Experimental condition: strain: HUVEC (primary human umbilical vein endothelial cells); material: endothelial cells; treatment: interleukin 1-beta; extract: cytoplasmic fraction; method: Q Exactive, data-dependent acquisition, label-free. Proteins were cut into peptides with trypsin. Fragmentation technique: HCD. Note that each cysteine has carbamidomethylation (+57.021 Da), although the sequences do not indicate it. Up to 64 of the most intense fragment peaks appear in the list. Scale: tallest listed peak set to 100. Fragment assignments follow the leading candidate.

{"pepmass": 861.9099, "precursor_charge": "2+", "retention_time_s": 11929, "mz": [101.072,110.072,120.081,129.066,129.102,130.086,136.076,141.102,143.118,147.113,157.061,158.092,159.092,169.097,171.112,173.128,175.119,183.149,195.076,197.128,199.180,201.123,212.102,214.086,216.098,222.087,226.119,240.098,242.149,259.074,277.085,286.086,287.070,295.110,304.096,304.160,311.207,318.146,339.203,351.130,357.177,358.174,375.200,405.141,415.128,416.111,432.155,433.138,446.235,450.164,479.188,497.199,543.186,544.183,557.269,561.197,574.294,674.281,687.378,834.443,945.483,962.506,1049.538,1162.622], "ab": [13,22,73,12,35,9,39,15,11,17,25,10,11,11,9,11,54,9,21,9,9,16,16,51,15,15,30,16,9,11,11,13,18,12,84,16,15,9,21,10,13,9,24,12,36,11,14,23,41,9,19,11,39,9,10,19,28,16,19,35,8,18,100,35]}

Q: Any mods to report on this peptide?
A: Yes, the peptide has carbamylation on the N-terminus and deamidation on Q1.

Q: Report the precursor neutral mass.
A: 1721.805 Da, found by subtracting 1.00728 from the m/z and multiplying the difference by 2.

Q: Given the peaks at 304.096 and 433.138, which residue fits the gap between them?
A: Spacing 129.042 -> glutamate (E), residue mass 129.043.

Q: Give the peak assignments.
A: 175.119 is y1 +R, 304.160 is y2 +E, 375.200 is y3 +A, 446.235 is y4 +A, 574.294 is y5 +Q, 687.378 is y6 +L, 834.443 is y7 +F, 962.506 is y8 +Q, 1049.538 is y9 +S, 1162.622 is y10 +I, 304.096 is b2 +[+43.0058]-Q[+0.9840]M, 433.138 is b3 +E, 561.197 is b4 +Q, 674.281 is b5 +I, 158.092 is y1-NH3, 358.174 is y3-NH3, 557.269 is y5-NH3, 945.483 is y8-NH3, 286.086 is b2-H2O, 287.070 is b2-NH3, 415.128 is b3-H2O, 416.111 is b3-NH3, 543.186 is b4-H2O, 405.141 is a3, 173.128 is internal IS-CO, 201.123 is internal IS, 216.098 is internal SQ, 242.149 is internal QI, 101.072 is imm. Q, 120.081 is imm. F

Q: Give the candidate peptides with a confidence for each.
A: [+43.0058]-Q[+0.9840]MEQISQFLQAAER (confidence 99%)